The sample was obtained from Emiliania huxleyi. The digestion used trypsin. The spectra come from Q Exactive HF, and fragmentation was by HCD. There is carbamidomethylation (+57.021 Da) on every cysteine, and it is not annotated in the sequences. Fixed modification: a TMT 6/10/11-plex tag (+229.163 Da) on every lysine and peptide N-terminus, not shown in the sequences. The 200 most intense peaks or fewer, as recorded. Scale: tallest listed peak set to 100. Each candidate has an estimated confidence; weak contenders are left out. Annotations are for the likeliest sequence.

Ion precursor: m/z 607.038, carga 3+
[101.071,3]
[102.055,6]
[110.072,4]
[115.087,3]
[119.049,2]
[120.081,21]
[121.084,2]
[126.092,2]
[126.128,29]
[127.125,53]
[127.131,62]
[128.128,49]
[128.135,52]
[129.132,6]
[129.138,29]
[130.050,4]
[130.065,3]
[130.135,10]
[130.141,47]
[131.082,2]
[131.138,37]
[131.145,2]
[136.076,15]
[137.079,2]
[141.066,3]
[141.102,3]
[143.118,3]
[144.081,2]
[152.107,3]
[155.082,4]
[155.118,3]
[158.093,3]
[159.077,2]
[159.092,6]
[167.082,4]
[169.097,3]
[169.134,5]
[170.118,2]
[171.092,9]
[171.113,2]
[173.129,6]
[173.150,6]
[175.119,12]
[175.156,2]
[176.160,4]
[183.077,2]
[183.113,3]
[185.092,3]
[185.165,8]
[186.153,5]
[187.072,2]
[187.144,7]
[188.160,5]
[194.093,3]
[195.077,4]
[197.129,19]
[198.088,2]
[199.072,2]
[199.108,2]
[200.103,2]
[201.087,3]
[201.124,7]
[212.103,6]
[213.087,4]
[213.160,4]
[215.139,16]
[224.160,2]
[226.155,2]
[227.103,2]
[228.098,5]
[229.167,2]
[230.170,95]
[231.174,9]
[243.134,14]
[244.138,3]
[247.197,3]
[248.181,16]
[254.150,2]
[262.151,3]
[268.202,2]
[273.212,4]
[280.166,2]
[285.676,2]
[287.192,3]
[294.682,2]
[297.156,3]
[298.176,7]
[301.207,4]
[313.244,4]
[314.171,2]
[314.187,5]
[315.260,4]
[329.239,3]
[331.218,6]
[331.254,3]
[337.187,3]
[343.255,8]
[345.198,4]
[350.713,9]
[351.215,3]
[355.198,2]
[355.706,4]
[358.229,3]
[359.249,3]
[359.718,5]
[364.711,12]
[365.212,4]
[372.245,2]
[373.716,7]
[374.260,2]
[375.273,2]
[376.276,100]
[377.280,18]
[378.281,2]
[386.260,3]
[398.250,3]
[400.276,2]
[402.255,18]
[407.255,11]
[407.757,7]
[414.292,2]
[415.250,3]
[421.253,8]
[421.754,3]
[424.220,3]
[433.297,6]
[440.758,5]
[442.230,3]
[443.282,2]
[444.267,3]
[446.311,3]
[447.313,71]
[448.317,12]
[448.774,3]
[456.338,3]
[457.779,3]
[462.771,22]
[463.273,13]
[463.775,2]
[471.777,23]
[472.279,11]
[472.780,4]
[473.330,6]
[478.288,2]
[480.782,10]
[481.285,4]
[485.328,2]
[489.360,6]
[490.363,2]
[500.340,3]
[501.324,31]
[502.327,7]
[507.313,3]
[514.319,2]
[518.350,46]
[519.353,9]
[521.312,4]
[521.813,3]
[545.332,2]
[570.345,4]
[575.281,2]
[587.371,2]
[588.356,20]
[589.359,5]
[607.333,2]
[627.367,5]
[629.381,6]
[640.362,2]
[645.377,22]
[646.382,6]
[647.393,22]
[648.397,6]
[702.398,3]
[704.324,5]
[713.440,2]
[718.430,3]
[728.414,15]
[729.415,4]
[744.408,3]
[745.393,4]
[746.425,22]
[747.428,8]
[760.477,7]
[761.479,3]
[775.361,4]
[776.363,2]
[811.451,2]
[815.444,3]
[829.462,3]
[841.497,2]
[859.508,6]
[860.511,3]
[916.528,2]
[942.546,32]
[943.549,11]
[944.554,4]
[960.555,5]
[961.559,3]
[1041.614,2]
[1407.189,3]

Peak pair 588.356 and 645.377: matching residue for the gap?
That is a gap of 57.021, so it matches glycine (G) (residue mass 57.021).

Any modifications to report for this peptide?
Negative.

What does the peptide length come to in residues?
14 amino acid residues.

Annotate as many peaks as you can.
ion	m/z
y1 +K	376.276
y2 +A	447.313
y2 2+	224.160
y3 +A	518.350
y4 +E	647.393
y5 +L	760.477
b1 +T	331.218
b2 +A	402.255
b3 +V	501.324
b4 +S	588.356
b5 +G	645.377
b6 +T	746.425
b7 +L	859.508
b8 +T	960.555
y1-NH3	359.249
y3-H2O	500.340
y4-H2O	629.381
b4-H2O	570.345
b5-H2O	627.367
b6-H2O	728.414
b7-H2O	841.497
b8-H2O	942.546
b9-H2O	1041.614
a2	374.260
a3	473.330
a6	718.430
internal GT-CO	131.082
internal GT-H2O	141.066
internal AV-CO	143.118
internal GT	159.077
internal AV	171.113
internal TV-CO	173.129
internal EA-H2O	183.077
internal TV-H2O	183.113
internal VL-CO	185.165
internal TL-CO	187.144
internal TL-H2O	197.129
internal EA	201.087
internal TV	201.124
internal VL	213.160
internal TL	215.139
internal LE	243.134
internal LEA	314.171
imm(E)	102.055
tag ion	230.170
tag reporter	126.128
tag reporter	127.125
tag reporter	127.131
tag reporter	128.128
tag reporter	128.135
tag reporter	129.132
tag reporter	129.138
tag reporter	130.135
tag reporter	130.141
tag reporter	131.138
tag reporter	131.145
tag ion isotope	231.174
internal LE isotope	244.138
y1 isotope	377.280
y1 2nd isotope	378.281
y2 isotope	448.317
b3 isotope	502.327
y3 isotope	519.353
b4 isotope	589.359
b5 isotope	646.382
y4 isotope	648.397
b6-H2O isotope	729.415
b6 isotope	747.428
y5 isotope	761.479
b7 isotope	860.511
b8-H2O isotope	943.549
b8-H2O 2nd isotope	944.554
b8 isotope	961.559

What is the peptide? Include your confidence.
TAVSGTLTVLEAAK
Assignment confidence: 99%